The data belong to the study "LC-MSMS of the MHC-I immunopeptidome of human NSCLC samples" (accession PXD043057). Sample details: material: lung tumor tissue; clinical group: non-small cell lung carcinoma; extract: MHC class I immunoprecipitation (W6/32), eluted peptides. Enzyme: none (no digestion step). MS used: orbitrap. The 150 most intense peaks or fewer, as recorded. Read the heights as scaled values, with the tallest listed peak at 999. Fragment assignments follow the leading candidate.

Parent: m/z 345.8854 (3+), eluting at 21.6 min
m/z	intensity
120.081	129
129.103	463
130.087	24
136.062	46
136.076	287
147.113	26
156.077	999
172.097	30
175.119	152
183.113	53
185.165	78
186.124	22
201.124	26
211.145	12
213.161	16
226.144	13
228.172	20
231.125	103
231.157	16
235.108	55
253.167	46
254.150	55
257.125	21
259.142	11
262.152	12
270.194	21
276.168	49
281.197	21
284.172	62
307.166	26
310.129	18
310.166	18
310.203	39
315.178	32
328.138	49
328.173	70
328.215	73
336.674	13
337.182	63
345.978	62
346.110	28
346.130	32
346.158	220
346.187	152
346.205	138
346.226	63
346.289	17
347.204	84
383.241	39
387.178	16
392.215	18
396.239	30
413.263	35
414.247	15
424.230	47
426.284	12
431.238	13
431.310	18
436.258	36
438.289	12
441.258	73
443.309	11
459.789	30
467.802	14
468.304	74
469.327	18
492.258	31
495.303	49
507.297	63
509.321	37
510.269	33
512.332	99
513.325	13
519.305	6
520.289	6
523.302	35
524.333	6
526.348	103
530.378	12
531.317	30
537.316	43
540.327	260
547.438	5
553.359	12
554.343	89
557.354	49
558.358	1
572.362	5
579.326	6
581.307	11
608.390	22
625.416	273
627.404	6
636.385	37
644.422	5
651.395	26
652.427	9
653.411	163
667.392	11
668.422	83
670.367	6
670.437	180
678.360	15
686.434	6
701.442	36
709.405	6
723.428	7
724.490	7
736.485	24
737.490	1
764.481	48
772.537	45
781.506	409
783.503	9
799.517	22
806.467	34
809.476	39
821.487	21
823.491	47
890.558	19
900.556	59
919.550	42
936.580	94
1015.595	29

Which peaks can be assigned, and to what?
  156.077 y1 +H
  284.172 y2 +K
  383.241 y3 +V
  667.392 y6 +GNI
  823.491 y7 +R
  936.580 y8 +I
  213.161 b2 +VI
  426.284 b4 +RG
  540.327 b5 +N
  653.411 b6 +I
  806.467 y7-NH3
  919.550 y8-NH3
  523.302 b5-NH3
  262.152 b5-NH3++
  636.385 b6-NH3
  185.165 a2
  512.332 a5
  625.416 a6
  328.173 RGN internal
  441.258 IRGN internal

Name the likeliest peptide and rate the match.
VIRGNIVKH [0.99]

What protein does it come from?
Small ribosomal subunit protein bS6m (MRPS6, P82932), residues 88 to 96.